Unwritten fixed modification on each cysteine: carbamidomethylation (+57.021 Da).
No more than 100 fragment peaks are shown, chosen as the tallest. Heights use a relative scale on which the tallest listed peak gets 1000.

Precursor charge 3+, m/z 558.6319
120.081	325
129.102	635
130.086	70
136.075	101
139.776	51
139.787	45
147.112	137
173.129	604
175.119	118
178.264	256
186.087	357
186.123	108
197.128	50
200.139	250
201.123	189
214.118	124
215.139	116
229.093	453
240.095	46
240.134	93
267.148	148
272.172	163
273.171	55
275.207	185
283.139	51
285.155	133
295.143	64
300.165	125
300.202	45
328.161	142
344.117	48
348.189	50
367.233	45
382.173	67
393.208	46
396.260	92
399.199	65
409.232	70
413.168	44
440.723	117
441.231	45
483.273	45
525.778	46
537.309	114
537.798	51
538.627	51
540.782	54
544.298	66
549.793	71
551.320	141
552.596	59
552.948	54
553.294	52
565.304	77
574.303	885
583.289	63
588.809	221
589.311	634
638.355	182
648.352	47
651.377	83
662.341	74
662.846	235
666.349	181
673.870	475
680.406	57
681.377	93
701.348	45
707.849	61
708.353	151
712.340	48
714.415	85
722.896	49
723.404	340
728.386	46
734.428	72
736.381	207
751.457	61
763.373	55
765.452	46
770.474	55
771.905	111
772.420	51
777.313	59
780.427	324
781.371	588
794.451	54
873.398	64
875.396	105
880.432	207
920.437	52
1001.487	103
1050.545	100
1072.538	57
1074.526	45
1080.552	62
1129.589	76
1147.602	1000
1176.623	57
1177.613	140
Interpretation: (carb)-ANVAKPGLVDDFEKK [probable, 85%]; alternatively another sequence or form [outside chance, 15%]
Mods: carbamylation on the N-terminus | Calculated monoisotopic mass: 1672.8784 Da | Cleavages seen: 13 of 14 | From protein: ATP synthase peripheral stalk subunit d, mitochondrial (Atp5pd, Q9DCX2) | Residues: 59-73 | Organism: Mus musculus | Neutral mass: 1672.874 Da | Residues the ladder does not order: F12-E13
Annotation: 147.112 is y1 | 275.207 is y2 | 551.320 is y4 | 666.349 is y5 | 781.371 is y6 | 880.432 is y7 | 440.723 is y7^2 | 1050.545 is y9 | 525.778 is y9^2 | 1147.602 is y10 | 574.303 is y10^2 | 638.355 is y11^2 | 673.870 is y12^2 | 723.404 is y13^2 | 780.427 is y14^2 | 229.093 is b2 | 328.161 is b3 | 399.199 is b4 | 681.377 is b7 | 794.451 is b8 | 129.102 is y1-18 | 130.086 is y1-17 | 763.373 is y6-18 | 1129.589 is y10-18 | 565.304 is y10-18^2 | 771.905 is y14-17^2 | 382.173 is b4-17 | 553.294 is b11-18^2 | 300.165 is a3 | 186.123 is int(NV-28) | 200.139 is int(AK) | 214.118 is int(NV) | 285.155 is int(NVA) | 367.233 is int(PGLV) | 396.260 is int(VAKP) | 120.081 is Imm-F

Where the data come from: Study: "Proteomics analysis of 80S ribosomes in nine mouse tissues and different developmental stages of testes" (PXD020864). Source organism: Mus musculus. The sample: material: kidney; time: adult; extract: 80S ribosome (monosome) proteins. Digested with trypsin. Fragmentation: HCD; instrument: Orbitrap Fusion Lumos.